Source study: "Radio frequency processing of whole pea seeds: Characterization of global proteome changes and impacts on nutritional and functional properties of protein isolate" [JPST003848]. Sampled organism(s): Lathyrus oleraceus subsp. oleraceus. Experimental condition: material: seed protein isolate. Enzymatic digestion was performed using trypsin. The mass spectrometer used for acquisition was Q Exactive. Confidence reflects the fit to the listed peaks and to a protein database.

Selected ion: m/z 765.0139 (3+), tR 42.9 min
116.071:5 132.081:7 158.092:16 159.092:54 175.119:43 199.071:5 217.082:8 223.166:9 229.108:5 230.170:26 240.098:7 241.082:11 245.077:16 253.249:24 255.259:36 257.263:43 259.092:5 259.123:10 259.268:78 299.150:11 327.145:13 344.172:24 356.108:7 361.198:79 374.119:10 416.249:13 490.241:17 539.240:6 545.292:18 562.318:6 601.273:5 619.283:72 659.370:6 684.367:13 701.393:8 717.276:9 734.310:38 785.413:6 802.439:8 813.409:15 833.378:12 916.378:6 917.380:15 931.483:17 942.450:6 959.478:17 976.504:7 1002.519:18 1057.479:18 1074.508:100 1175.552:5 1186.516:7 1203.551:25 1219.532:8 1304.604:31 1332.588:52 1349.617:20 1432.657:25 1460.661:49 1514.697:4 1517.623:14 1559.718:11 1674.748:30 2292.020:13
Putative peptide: [+229.1629]-WEREEDEEQVDEEWR (secure)
Formula: C95[13C]4H142N25[15N]O37; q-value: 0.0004; Residues whose order the peaks leave open: none
Annotation:
158.09,y1-NH3
159.09,immonium W
175.12,y1
217.08,ED-CO internal
230.17,cleaved tag
241.08,EE-H2O internal
245.08,ED internal
259.09,EE internal
344.17,y2-NH3
356.11,EED-H2O internal
361.20,y2
374.12,EED internal
416.25,b1
490.24,y3
545.29,b2
601.27,y4-H2O
619.28,y4
684.37,b3-NH3
701.39,b3
734.31,y5
813.41,b4-NH3
833.38,y6
931.48,a5
942.45,b5-NH3
959.48,b5
1057.48,b6-NH3
1074.51,b6
1175.55,a7
1186.52,b7-NH3
1203.55,b7
1219.53,y9
1304.60,a8
1332.59,b8
1432.66,a9
1460.66,b9
1559.72,b10
1674.75,b11